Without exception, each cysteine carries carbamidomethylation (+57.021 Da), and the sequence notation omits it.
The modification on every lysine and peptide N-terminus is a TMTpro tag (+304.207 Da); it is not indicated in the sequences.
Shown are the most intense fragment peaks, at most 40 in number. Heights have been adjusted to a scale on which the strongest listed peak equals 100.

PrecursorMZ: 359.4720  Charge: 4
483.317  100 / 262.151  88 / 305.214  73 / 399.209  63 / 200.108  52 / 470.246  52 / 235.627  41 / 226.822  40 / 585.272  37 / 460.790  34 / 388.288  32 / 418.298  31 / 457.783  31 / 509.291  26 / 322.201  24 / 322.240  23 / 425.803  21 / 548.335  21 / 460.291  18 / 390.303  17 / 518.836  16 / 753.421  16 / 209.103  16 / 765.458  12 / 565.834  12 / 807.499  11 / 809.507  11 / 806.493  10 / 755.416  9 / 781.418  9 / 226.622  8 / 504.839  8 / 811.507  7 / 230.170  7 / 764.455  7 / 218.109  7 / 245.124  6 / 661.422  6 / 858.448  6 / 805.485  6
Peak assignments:
ion	m/z
y2 +SR	262.151
y3 +H	399.209
y3++	200.108
y4 +A	470.246
y4++	235.627
y5 +D	585.272
y6++ +K	509.291
b1 +I	418.298
b2++ +K	425.803
b3++ +D	483.317
b4++ +A	518.836
y2-NH3	245.124
y4-H2O++	226.622
a1	390.303
internal AH	209.103
internal KD	548.335
intact tag	305.214
Best hit: IKDAHSR
Estimated confidence: 99%
Calculated mass: 1433.8600 Da | Explained intensity: 66% | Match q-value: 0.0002 | Species: Bdellovibrio bacteriovorus | Precursor neutral mass: 1433.859 Da | Order not fixed by the main ion series: S6-R7

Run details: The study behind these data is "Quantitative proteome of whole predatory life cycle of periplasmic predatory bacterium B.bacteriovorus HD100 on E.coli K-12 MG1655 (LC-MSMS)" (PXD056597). In terms of species, the sample is from Bdellovibrio bacteriovorus HD100. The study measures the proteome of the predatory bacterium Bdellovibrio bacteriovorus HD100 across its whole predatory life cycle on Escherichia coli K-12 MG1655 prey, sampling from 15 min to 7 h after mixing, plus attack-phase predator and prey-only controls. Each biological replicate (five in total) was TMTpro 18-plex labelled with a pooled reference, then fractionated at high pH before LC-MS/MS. The sample: strain: HD100 and K-12 MG1655; material: cell pellet; genotype: wild type; medium: Ca/HEPES buffer. Cleaved with trypsin. Data were collected on Orbitrap Fusion Lumos.